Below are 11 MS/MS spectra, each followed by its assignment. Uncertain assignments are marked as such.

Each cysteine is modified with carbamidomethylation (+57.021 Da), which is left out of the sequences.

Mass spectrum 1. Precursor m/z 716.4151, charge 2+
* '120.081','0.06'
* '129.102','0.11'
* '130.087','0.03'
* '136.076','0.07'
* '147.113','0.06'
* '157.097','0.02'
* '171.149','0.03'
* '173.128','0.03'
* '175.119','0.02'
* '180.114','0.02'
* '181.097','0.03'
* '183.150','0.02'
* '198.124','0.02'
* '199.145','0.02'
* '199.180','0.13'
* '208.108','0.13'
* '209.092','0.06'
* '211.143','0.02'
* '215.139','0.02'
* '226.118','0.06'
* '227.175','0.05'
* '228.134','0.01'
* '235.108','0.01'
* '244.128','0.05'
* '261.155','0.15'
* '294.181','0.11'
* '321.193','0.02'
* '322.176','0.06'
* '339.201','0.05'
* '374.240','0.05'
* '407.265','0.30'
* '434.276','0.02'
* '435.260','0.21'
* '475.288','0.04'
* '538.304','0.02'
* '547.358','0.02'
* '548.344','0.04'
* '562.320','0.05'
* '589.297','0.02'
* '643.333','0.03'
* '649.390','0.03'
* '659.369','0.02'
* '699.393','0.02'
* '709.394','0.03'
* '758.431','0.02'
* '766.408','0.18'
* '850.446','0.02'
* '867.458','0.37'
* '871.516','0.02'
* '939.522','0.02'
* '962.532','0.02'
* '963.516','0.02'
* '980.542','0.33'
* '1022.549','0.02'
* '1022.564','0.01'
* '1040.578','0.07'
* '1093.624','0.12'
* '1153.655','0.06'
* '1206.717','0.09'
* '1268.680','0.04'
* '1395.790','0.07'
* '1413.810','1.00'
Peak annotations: 147.113 y1 | 261.155 y2 | 374.240 y3 | 475.288 y4 | 562.320 y5 | 709.394 y6 | 766.408 y7 | 867.458 y8 | 980.542 y9 | 1093.624 y10 | 1206.717 y11 | 226.118 b2 | 339.201 b3 | 129.102 y1-18 | 130.087 y1-17 | 244.128 y2-17 | 962.532 y9-18 | 963.516 y9-17 | 208.108 b2-18 | 209.092 b2-17 | 321.193 b3-18 | 322.176 b3-17 | 434.276 b4-18 | 435.260 b4-17 | 547.358 b5-18 | 548.344 b5-17 | 649.390 b6-17 | 939.522 b9-18 | 1040.578 b10-18 | 1153.655 b11-18 | 1268.680 b12-17 | 198.124 a2 | 183.150 internal-PI-28 | 199.180 internal-II-28 | 211.143 internal-PI | 215.139 internal-LT | 227.175 internal-II | 228.134 internal-LN | 235.108 internal-FS | 120.081 imm F
Match: QPIILTGFSTLNK (confidence 99%)
Neutral mass: 1430.816 Da; Specificity: one end was not made by the enzyme; Residues whose order the peaks leave open: Q1-P2

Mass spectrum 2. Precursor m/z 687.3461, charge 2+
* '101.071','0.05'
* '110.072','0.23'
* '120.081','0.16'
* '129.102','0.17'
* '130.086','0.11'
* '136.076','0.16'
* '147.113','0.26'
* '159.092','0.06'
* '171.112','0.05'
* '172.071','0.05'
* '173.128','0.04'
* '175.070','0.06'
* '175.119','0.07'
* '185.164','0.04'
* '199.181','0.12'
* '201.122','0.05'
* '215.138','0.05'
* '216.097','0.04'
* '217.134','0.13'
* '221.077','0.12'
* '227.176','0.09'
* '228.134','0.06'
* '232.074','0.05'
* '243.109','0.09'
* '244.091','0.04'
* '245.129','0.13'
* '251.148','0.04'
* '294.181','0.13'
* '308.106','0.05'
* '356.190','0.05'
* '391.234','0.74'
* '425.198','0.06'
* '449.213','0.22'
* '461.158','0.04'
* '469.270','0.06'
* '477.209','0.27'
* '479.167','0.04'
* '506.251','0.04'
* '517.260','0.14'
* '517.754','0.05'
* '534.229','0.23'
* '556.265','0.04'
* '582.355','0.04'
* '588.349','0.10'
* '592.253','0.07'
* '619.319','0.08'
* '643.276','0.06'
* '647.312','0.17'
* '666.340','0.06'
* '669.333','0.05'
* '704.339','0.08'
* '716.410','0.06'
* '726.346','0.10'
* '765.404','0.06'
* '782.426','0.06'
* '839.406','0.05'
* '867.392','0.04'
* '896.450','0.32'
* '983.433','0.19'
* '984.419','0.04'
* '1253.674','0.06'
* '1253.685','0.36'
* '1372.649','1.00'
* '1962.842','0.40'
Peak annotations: 221.077 y2 | 308.106 y3 | 479.167 y5 | 592.253 y6 | 227.176 b2 | 469.270 b4 | 582.355 b5 | 782.426 b7 | 461.158 y5-18 | 765.404 b7-17 | 199.181 a2 | 101.071 imm Q
Match: LLNQLAEIGNSSD (confidence 90%)
Neutral mass: 1372.678 Da; Specificity: one end was not made by the enzyme; Residues whose order the peaks leave open: N3-Q4, A6-E7, G9-N10, S12-D13

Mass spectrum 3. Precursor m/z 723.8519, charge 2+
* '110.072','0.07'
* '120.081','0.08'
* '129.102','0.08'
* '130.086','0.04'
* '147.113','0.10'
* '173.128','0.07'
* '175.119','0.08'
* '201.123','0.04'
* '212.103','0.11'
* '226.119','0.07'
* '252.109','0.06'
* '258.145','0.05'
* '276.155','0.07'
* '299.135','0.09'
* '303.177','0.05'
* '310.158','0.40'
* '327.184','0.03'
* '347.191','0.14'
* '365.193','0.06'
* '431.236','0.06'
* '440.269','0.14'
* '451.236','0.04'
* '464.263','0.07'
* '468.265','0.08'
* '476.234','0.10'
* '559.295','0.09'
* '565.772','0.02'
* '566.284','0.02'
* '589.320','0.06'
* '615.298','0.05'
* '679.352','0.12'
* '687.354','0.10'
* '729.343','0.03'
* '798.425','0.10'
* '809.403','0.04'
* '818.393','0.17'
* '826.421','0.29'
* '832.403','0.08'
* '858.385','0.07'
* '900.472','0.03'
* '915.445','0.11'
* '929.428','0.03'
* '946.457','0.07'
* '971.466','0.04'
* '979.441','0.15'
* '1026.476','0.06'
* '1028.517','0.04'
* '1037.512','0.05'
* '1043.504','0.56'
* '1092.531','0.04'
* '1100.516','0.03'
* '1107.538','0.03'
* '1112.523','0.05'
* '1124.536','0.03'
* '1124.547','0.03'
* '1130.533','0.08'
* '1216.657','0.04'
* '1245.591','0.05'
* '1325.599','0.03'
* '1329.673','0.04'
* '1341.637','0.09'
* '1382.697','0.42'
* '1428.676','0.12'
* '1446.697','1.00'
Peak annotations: 147.113 y1 | 276.155 y2 | 347.191 y3 | 476.234 y4 | 971.466 b9 | 1100.516 b10 | 129.102 y1-18 | 130.086 y1-17 | 258.145 y2-18 | 1446.697 precursor
Match: (fo)-AIQADETLTEAEK (confidence 20%) or AIQADETLT(fo)EAEK (confidence 15%)
The site of the modification is ambiguous.
Neutral mass: 1445.689 Da

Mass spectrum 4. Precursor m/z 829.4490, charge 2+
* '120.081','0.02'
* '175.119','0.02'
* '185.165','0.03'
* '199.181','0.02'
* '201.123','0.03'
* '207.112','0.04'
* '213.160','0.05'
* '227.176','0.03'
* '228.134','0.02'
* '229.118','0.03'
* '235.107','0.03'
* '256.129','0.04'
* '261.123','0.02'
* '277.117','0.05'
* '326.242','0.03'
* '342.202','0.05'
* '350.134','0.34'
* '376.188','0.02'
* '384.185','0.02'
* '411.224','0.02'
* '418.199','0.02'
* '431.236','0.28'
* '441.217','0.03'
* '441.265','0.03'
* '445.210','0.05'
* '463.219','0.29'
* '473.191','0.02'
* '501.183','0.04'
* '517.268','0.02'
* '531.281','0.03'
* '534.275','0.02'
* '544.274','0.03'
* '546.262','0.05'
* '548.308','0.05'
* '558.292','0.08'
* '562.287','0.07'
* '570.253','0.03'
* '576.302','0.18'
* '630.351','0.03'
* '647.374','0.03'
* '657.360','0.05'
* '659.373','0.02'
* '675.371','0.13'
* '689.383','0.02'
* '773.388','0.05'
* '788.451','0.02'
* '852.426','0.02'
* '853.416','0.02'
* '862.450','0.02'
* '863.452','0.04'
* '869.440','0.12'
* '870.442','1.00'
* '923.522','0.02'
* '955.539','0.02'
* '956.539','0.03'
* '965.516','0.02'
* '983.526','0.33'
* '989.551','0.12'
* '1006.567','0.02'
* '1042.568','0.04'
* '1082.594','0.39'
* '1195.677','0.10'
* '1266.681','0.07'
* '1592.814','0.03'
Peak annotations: 175.119 y1 | 431.236 y4 | 546.262 y5 | 773.388 y8 | 870.442 y9 | 983.526 y10 | 1082.594 y11 | 1195.677 y12 | 235.107 b2 | 350.134 b3 | 463.219 b4 | 576.302 b5 | 675.371 b6 | 788.451 b7 | 853.416 y9-17 | 445.210 b4-18 | 558.292 b5-18 | 657.360 b6-18 | 1266.681 b13-18 | 207.112 a2 | 548.308 a5 | 647.374 a6 | 185.165 internal-IV-28 | 199.181 internal-LI-28 | 201.123 internal-DL-28 | 213.160 internal-IV | 227.176 internal-LI | 228.134 internal-GGL | 229.118 internal-DL | 326.242 internal-LIV | 342.202 internal-DLI | 376.188 internal-FDL | 120.081 imm F
Match: SFDLIVLPGGLN(deam)GAQR (confidence 99%)
Neutral mass: 1656.883 Da; Residues whose order the peaks leave open: S1-F2, G9-L11, G13-Q15

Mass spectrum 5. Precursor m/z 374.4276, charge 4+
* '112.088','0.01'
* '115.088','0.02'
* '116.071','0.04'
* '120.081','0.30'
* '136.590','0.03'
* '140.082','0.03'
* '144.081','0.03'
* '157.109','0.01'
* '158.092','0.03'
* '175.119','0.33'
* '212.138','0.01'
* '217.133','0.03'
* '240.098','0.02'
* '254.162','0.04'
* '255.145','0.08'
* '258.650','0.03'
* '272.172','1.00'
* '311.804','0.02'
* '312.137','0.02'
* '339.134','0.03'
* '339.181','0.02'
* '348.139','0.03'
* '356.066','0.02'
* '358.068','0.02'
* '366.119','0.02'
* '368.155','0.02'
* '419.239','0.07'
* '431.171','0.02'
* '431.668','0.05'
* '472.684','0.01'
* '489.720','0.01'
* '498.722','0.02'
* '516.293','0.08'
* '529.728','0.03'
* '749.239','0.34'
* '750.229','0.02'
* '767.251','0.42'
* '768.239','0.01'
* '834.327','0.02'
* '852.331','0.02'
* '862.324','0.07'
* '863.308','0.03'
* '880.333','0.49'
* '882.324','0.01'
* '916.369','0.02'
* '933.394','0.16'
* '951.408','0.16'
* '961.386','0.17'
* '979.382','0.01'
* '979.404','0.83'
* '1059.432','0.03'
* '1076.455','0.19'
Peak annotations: 175.119 y1 | 272.172 y2 | 136.590 y2(2+) | 419.239 y3 | 516.293 y4 | 258.650 y4(2+) | 498.722 y8(2+) | 767.251 b6 | 880.333 b7 | 979.404 b8 | 1076.455 b9 | 157.109 y1-18 | 158.092 y1-17 | 254.162 y2-18 | 255.145 y2-17 | 489.720 y8-18(2+) | 240.098 b2-18 | 368.155 b3-18 | 749.239 b6-18 | 750.229 b6-17 | 862.324 b7-18 | 863.308 b7-17 | 961.386 b8-18 | 1059.432 b9-17 | 951.408 a8 | 112.088 imm R-17 | 120.081 imm F
Match: EQQIDDLVPFPR with a calcium ion in place of two protons (+37.947 Da); the site is not settled (confidence 90%)
Neutral mass: 1493.681 Da

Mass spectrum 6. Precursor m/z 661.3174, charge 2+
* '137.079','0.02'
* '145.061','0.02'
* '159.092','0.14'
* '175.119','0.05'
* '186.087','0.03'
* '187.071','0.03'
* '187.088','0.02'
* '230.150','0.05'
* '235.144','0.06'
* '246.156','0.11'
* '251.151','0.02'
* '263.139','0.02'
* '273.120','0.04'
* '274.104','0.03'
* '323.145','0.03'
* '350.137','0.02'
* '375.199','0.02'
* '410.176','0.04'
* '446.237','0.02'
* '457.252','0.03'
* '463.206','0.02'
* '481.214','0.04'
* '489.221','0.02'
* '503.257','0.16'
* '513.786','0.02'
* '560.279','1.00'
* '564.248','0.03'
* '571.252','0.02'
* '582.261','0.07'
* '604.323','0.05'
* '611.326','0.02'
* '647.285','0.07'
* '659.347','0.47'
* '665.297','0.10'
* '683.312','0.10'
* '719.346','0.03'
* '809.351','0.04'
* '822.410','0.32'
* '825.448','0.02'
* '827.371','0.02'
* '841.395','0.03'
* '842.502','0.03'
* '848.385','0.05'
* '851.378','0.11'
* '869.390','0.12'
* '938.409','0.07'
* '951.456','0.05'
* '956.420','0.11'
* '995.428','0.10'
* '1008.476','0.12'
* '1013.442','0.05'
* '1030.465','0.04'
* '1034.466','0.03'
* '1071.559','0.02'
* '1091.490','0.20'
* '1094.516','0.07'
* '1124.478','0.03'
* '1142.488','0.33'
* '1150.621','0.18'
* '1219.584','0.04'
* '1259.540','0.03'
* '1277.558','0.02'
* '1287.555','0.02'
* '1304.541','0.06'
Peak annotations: 175.119 y1 | 457.252 y4 | 604.323 y5 | 719.346 y6 | 848.385 y7 | 1034.466 y8 | 1091.490 y9 | 1219.584 y10 | 230.150 b2 | 159.092 imm W
Match: TKGWEDFPQGR as its M+1 isotope (confidence 90%)
Neutral mass: 1320.620 Da (M+1 peak); Residues whose order the peaks leave open: P8-G10

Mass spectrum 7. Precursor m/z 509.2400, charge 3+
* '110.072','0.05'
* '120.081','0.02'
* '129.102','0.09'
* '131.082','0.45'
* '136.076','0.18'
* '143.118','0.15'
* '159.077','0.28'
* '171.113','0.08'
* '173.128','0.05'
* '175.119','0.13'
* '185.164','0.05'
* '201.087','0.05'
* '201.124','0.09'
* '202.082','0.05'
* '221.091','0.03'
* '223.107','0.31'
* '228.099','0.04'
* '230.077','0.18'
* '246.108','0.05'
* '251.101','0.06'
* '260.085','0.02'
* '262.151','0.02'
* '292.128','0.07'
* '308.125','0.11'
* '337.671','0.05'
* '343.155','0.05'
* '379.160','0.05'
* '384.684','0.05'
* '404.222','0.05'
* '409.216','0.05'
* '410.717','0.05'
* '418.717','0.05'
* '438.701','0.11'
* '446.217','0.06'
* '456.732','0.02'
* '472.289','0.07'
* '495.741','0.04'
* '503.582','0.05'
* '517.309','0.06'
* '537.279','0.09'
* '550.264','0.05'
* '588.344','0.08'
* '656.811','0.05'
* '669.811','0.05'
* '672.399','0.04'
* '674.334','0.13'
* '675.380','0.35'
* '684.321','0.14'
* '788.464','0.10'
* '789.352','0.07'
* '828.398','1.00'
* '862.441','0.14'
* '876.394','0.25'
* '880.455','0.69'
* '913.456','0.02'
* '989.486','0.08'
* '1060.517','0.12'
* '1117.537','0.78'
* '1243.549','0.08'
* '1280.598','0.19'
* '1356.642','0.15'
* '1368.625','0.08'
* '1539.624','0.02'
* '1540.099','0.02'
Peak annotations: 175.119 y1 | 262.151 y2 | 409.216 y3 | 537.279 y4 | 674.334 y5 | 337.671 y5(2+) | 876.394 y7 | 438.701 y7(2+) | 989.486 y8 | 1060.517 y9 | 1117.537 y10 | 1280.598 y11 | 684.321 y12(2+) | 159.077 b2 | 246.108 b3 | 550.264 y10-18(2+) | 228.099 b3-18 | 131.082 a2 | 173.128 internal-LS-28 | 201.124 internal-LS | 221.091 internal-YG | 223.107 internal-SY-28 | 251.101 internal-SY | 292.128 internal-YGA | 308.125 internal-SYG | 379.160 internal-ASYG | 110.072 imm H | 120.081 imm F | 136.076 imm Y
Match: SASYGALSDHQFSR (confidence 99%)
Neutral mass: 1524.698 Da; Residues whose order the peaks leave open: S1-A2, S8-D9

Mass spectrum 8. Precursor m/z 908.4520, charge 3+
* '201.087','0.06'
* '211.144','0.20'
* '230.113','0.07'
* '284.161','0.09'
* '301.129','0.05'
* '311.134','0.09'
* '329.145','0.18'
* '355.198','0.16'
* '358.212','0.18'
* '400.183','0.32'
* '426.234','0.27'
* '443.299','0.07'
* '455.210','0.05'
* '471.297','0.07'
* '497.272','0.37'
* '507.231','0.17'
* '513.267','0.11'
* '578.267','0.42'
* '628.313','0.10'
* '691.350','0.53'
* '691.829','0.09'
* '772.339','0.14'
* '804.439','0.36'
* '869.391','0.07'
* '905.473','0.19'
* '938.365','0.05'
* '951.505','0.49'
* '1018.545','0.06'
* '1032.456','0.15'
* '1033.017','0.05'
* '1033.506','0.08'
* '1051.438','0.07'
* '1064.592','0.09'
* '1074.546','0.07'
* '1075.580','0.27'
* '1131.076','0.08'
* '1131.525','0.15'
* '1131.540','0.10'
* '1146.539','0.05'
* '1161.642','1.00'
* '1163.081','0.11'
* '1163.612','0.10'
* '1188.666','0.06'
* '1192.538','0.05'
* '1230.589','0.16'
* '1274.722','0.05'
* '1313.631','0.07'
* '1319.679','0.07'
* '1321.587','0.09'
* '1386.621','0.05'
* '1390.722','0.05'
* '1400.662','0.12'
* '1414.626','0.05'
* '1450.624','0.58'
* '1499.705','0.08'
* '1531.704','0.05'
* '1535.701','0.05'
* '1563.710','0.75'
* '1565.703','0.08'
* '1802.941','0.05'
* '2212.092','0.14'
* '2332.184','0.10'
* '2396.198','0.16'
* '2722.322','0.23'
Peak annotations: 230.113 y2 | 772.339 b7 | 869.391 b8 | 1032.456 b9 | 1131.525 b10 | 1230.589 b11 | 1565.703 b14 | 1313.631 b12-18 | 1400.662 b13-18 | 2722.322 precursor
Match: RPASNMDPYVVTSM(ox)IAETTLLWNP as its M+1 isotope (confidence 85%)
Neutral mass: 2722.334 Da (M+1 peak); Residues whose order the peaks leave open: R1-D7, T12-M14, I15-W22, N23-P24

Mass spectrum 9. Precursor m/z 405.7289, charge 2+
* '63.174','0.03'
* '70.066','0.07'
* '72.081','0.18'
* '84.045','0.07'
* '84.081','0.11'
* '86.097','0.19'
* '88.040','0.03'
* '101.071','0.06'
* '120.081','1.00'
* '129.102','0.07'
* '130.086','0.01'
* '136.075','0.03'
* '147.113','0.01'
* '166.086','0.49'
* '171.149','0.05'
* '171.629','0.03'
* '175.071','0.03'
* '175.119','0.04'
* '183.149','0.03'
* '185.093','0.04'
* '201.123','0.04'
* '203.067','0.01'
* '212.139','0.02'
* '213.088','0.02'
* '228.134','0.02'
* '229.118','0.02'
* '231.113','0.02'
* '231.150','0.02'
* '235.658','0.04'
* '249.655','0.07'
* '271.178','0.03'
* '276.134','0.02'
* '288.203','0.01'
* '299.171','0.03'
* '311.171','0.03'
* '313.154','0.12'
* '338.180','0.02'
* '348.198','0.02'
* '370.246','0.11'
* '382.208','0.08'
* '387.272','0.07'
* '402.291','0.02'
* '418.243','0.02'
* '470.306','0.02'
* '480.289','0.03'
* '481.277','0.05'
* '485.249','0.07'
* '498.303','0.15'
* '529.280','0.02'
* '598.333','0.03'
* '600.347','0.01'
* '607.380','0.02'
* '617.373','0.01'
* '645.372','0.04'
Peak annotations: 166.086 y1 | 313.154 y2 | 271.178 b3 | 370.246 b4 | 498.303 b5 | 249.655 b5(2+) | 645.372 b6 | 480.289 b5-18 | 481.277 b5-17 | 470.306 a5 | 617.373 a6 | 228.134 internal-VQ | 276.134 internal-QF | 299.171 internal-AVQ | 72.081 imm V | 84.045 imm Q-17 | 84.081 imm K-17 | 101.071 imm Q | 120.081 imm F
Match: KAAVQFF (confidence 80%)
Neutral mass: 809.443 Da

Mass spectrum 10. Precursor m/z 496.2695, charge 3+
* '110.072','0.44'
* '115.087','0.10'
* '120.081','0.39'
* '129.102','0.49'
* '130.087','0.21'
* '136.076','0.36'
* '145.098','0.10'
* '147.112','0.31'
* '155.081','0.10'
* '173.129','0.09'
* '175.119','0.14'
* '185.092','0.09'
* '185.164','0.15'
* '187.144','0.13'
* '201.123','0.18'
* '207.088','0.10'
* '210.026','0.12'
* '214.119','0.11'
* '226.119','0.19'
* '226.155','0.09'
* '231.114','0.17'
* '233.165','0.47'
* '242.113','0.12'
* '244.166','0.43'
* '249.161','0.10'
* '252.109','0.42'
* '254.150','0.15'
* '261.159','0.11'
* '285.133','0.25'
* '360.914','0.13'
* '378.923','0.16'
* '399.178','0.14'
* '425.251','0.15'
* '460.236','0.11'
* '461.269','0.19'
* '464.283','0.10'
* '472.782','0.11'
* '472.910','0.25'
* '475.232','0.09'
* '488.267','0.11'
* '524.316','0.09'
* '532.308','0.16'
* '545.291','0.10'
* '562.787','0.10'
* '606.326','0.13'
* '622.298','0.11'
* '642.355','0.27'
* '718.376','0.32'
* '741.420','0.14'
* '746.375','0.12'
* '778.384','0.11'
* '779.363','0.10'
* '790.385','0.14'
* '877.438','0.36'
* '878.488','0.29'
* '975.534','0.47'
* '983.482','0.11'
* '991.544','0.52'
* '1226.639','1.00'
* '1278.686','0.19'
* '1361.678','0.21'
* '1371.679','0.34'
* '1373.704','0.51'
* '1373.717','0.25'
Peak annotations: 147.112 y1 | 244.166 y2 | 642.355 y6 | 741.420 y7 | 878.488 y8 | 975.534 y9 | 488.267 y9(2+) | 545.291 y10(2+) | 1226.639 y11 | 1373.704 y12 | 261.159 b2 | 746.375 b6 | 129.102 y1-18 | 130.087 y1-17 | 226.155 y2-18 | 233.165 a2 | 718.376 a6 | 399.178 internal-FHN | 110.072 imm H | 120.081 imm F
Match: IFHNPHVNVANPK (confidence 99%)
Neutral mass: 1485.787 Da; Residues whose order the peaks leave open: N8-N11

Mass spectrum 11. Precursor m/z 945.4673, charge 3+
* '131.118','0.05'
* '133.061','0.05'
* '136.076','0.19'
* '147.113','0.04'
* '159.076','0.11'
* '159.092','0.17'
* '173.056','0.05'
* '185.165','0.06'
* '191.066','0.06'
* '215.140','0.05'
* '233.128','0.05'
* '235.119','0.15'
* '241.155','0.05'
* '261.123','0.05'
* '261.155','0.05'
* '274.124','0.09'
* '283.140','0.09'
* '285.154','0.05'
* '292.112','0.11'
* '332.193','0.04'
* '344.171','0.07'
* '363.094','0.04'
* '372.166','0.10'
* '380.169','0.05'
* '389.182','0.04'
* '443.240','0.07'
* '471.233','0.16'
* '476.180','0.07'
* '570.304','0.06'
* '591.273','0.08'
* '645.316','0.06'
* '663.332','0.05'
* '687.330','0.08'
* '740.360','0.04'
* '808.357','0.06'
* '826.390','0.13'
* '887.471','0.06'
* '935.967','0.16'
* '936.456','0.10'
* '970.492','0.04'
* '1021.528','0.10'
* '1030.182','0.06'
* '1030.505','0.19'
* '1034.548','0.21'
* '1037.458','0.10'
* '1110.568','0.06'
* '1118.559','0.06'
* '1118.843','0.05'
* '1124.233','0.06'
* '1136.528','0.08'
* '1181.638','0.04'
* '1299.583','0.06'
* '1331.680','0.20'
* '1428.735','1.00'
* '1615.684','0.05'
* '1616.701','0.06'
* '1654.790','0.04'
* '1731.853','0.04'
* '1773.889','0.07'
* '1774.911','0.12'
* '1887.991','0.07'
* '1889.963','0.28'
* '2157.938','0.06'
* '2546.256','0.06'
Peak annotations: 147.113 y1 | 1034.548 y9 | 1331.680 y12 | 1428.735 y13 | 1773.889 y16 | 274.124 b2 | 476.180 b4 | 363.094 internal-CSD
Match: LCSDINDQLPTFPPAEPGDKEITFK as its M+2 isotope (confidence 85%)
Neutral mass: 2833.380 Da (M+2 peak); Residues whose order the peaks leave open: L1-C2, S3-D4, I5-L9, P10-F12, P14-E16, P17-F24

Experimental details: Sample origin: Arabidopsis thaliana. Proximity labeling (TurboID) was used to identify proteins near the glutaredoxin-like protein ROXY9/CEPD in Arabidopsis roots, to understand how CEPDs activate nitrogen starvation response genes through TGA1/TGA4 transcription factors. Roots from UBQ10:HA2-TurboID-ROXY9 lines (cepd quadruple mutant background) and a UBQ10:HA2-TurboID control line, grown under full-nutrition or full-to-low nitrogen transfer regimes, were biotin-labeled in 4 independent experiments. Protein digestion was performed with trypsin. Acquisition instrument: Q Exactive HF. Where isotope peaks gave a fragment's charge, it was converted to its singly charged m/z.